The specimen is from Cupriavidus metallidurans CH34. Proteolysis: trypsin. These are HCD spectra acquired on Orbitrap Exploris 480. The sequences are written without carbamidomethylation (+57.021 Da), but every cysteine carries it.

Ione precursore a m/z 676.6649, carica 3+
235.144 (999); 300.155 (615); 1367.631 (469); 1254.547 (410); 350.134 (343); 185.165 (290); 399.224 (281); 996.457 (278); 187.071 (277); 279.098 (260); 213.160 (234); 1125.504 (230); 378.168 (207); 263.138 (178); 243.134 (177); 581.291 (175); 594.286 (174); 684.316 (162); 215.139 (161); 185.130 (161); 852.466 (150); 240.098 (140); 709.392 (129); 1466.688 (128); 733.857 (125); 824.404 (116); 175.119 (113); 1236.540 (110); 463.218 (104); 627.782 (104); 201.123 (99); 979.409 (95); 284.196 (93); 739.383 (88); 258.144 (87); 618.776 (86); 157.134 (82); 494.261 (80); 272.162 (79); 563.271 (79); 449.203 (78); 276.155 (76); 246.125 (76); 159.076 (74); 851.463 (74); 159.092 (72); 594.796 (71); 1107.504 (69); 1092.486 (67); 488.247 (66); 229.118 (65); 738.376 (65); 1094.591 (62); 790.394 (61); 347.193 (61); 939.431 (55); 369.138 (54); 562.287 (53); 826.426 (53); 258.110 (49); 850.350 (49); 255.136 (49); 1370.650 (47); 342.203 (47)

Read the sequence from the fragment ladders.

The 3+ precursor ion, m/z 676.6649, has neutral mass 2026.973 Da.

The y series goes from the C-terminus, and its starting value is water plus a proton (19.018):
y2 276.155: +257.137 = a gap (could be E + K, or R + T, in either order)
y3 347.193: +71.038 = A
y4 494.261: +147.068 = F
y5 581.291: +87.030 = S
y6 709.392: +128.101 = K
y7 824.404: +115.012 = D
y8 939.431: +115.027 = maybe D
y9 996.457: +57.026 = G
y10 1125.504: +129.047 = E
y11 1254.547: +129.043 = E
y12 1367.631: +113.084 = L/I
y13 1466.688: +99.057 = V
Subtract the last y ion from the whole peptide (MH+): 561.29 = a stretch of undetermined residues

Here is the b series, read from the N-terminus and starting from a proton (1.007):
b2 263.138: +262.131 = a gap (could be V + Y, in either order)
b3 378.168: +115.030 = D
b4 449.203: +71.035 = A
b5 562.287: +113.084 = L/I

Combined: <262.131>DALVLEEG<115.027>DKSFA<257.137>. These steps give only the mass of each gap. Any L could be I.

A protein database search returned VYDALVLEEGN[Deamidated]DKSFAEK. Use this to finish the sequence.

- VY: calculated 262.132, observed 262.131
- N[Deamidated]: calculated 115.027, observed 115.027
- EK: calculated 257.138, observed 257.137
Whole peptide: calculated 2026.974 Da, measured 2026.973.

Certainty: 98%
Peak identities:
  276.155 y2
  347.193 y3
  494.261 y4
  581.291 y5
  709.392 y6
  824.404 y7
  939.431 y8
  996.457 y9
  1125.504 y10
  1254.547 y11
  627.782 y11++
  1367.631 y12
  684.316 y12++
  1466.688 y13
  733.857 y13++
  790.394 y14++
  263.138 b2
  378.168 b3
  449.203 b4
  562.287 b5
  258.144 y2-H2O
  1107.504 y10-H2O
  1236.540 y11-H2O
  618.776 y11-H2O++
  235.144 a2
  157.134 int(AL-CO)
  159.076 int(DA-CO)
  185.130 int(AL)
  185.165 int(LV-CO)
  187.071 int(DA)
  213.160 int(LV)
  215.139 int(LE-CO)
  243.134 int(LE)
  279.098 int(YD)
  284.196 int(ALV)
  300.155 int(DAL)
  342.203 int(VLE)
  350.134 int(YDA)
  399.224 int(DALV)
  463.218 int(YDAL)